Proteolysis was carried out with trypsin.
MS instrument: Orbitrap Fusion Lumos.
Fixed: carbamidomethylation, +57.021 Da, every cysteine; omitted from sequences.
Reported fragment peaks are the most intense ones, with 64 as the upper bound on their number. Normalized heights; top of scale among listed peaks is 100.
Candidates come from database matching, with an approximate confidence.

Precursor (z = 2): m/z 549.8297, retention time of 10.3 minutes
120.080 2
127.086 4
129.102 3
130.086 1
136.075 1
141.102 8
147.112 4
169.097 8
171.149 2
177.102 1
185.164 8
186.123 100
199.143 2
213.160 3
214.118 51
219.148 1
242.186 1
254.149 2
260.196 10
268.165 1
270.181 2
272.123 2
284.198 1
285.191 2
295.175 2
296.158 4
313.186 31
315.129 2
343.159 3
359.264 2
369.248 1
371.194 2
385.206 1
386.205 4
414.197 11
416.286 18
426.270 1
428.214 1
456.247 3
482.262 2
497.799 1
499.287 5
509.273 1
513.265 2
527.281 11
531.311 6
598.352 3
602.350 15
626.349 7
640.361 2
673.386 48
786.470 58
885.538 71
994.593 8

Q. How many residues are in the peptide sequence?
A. 11 residues long.

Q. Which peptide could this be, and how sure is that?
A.
1. NVVIAADGVLK [0.99]

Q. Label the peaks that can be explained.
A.
| m/z | ion |
|---|---|
| 147.112 | y1 |
| 260.196 | y2 |
| 359.264 | y3 |
| 416.286 | y4 |
| 531.311 | y5 |
| 602.350 | y6 |
| 673.386 | y7 |
| 786.470 | y8 |
| 885.538 | y9 |
| 214.118 | b2 |
| 313.186 | b3 |
| 426.270 | b4 |
| 129.102 | y1-H2O |
| 130.086 | y1-NH3 |
| 242.186 | y2-H2O |
| 295.175 | b3-H2O |
| 296.158 | b3-NH3 |
| 186.123 | a2 |
| 285.191 | a3 |
| 171.149 | internal-VV-CO |
| 185.164 | internal-VI-CO |
| 199.143 | internal-VV |
| 213.160 | internal-VI |
| 270.181 | internal-GVL |
| 272.123 | internal-DGV |
| 284.198 | internal-VIA |
| 315.129 | internal-AADG |
| 343.159 | internal-ADGV |
| 371.194 | internal-IAAD |
| 385.206 | internal-DGVL |

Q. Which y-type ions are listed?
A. y1, y2, y3, y4, y5, y6, y7, y8 and y9.

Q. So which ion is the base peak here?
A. m/z 186.123 corresponds to a2, i.e. the first 2 residues (NV), charge 1+, minus CO.

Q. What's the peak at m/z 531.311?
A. m/z 531.311 represents y5, namely the last 5 residues (DGVLK), charge 1+.